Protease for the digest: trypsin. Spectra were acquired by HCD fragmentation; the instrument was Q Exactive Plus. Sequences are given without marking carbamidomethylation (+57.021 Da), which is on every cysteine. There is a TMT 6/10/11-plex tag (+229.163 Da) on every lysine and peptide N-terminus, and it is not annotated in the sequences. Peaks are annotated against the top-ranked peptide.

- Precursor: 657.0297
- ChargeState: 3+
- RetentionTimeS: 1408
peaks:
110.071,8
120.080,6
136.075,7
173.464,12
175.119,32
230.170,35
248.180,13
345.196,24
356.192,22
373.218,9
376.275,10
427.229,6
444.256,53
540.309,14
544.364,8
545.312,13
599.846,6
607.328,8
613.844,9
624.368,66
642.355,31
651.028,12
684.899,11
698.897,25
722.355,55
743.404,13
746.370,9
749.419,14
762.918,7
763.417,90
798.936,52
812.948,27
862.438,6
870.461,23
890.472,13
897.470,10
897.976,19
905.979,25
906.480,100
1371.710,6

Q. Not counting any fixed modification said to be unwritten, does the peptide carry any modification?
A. No.

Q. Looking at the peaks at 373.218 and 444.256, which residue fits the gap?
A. It works out to 71.038, which fits alanine (A) (residue mass 71.037).

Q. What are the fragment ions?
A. 175.119: y1+; 373.218: y3+; 444.256: y4+; 743.404: y7+; 890.472: y8+; 624.368: y9++; 812.948: y12++; 345.196: b1+; 607.328: b3+; 722.355: b4+; 540.309: b5++; 613.844: b6++; 642.355: b7++; 698.897: b8++; 763.417: b9++; 798.936: b10++; 356.192: y3-NH3+; 427.229: y4-NH3+; 651.028: prec-H2O+++; 120.080: immonium F; 136.075: immonium Y; 230.170: intact tag

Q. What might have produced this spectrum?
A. {"DVYDKFGLEAPTR": "99%"}

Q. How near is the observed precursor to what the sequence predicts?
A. Theoretical m/z 657.0314; mass error -2.5 ppm.

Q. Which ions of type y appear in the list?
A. y1, y3, y4, y7, y8, y9 and y12.

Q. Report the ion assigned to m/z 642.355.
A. The m/z 642.355 peak is b7++, meaning the first 7 residues (DVYDKFG), charge 2+.

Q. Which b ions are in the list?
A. b1, b3, b4, b5, b6, b7, b8, b9 and b10.